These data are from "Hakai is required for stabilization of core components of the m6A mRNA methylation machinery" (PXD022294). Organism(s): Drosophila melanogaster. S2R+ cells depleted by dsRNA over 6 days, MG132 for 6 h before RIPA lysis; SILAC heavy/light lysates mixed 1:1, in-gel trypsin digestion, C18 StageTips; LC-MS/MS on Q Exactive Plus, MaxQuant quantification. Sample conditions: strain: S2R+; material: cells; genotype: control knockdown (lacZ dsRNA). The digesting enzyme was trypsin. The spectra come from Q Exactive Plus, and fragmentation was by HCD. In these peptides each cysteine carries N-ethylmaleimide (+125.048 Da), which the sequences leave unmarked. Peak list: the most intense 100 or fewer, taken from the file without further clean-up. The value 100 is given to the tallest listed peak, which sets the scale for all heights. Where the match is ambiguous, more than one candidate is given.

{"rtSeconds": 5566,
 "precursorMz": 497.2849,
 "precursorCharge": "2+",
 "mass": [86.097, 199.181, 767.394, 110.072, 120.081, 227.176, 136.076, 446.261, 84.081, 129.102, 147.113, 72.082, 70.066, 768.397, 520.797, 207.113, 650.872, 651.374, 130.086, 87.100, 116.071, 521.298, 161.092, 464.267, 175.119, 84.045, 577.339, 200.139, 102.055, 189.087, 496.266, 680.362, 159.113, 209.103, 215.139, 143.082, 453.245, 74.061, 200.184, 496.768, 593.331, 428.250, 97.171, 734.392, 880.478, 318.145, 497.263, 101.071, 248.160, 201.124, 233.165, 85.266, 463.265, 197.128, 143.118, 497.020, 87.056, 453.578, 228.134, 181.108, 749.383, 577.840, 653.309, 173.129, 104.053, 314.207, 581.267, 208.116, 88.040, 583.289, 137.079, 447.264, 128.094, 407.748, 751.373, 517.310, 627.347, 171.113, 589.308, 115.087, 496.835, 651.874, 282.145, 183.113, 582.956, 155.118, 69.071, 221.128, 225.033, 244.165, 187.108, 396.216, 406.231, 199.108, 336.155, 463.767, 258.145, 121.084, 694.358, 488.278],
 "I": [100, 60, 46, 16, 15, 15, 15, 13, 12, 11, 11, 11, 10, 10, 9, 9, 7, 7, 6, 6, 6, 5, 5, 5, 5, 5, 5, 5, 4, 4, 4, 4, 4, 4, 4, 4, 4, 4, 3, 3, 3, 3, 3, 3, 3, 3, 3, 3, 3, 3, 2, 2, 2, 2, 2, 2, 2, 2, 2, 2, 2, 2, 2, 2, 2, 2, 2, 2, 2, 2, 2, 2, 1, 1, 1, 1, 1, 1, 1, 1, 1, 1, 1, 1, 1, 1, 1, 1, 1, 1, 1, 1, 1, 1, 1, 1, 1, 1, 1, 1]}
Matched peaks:
- imm P, 70.066
- imm T, 74.061
- imm K-NH3, 84.081
- imm L/I, 86.097
- imm L/I M+1, 87.100
- imm F, 120.081
- imm F M+1, 121.084
- y1-H2O, 129.102
- y1-NH3, 130.086
- y1, 147.113
- internal PT-CO, 171.113
- internal IS-CO, 173.129
- internal IS-H2O, 183.113
- internal PT, 199.108
- a2, 199.181
- a2 M+1, 200.184
- internal IS, 201.124
- b2, 227.176
- y2, 248.160
- b3, 314.207
- y4-H2O, 428.250
- y4, 446.261
- y4 M+1, 447.264
- precursor-H2O++, 488.278
- y5, 593.331
- b6-H2O, 627.347
- y6, 680.362
- y7-H2O, 749.383
- y7, 767.394
- y7 M+1, 768.397
- y8, 880.478
Interpretation: LISSFPTTK, probability 99%
Mods: none
Elemental formula: C46H76N10O14
Backbone bonds with an ion: 7 of 8
Source protein: Probable ubiquitin carboxyl-terminal hydrolase FAF (faf, P55824)